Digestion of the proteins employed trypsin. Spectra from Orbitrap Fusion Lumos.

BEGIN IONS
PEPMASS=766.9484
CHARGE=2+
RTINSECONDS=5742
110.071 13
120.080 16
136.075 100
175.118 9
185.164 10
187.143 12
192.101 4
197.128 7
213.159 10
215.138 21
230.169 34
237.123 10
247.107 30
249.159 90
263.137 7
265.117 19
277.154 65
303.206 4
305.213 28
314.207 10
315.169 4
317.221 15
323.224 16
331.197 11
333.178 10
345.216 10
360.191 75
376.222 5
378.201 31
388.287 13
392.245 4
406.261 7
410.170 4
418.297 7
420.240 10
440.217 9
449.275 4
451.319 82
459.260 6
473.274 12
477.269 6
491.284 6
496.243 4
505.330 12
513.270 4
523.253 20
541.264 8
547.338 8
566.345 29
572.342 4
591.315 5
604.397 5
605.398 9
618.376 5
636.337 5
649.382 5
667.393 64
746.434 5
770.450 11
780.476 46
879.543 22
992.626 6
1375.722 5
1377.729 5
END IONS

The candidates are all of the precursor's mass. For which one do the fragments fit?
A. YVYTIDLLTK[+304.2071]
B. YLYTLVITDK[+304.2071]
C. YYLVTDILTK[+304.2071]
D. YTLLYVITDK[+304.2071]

Which one? B, YLYTLVITDK[+304.2071]. Matched fragment ions of the b and y series: 2 for A, 10 for B, 3 for C and 8 for D.

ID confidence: 99%
Fragment ions:
imm. Y	136.08
a(2)	249.16
y(1)	451.32
int(LYT-H2O)	360.19
b(2)	277.15
y(3)	667.39
y(4)	780.48
int(LYT)	378.20
int(YT-H2O)	247.11
y(2)	566.35
intact tag	305.21
y(5)	879.54
int(TL)	215.14
b(4)-H2O	523.25
int(YT)	265.12
int(TL-CO)	187.14
int(TLV)	314.21
int(YT-CO)	237.12
int(LV)	213.16
int(LV-CO)	185.16
b(3)	440.22
b(4)	541.26
y(7)++	547.34
int(TL-H2O)	197.13
int(YTLV)	477.27
int(LYTL)	491.28
y(6)	992.63
y(3)-H2O	649.38
b(5)-H2O	636.34
a(4)	513.27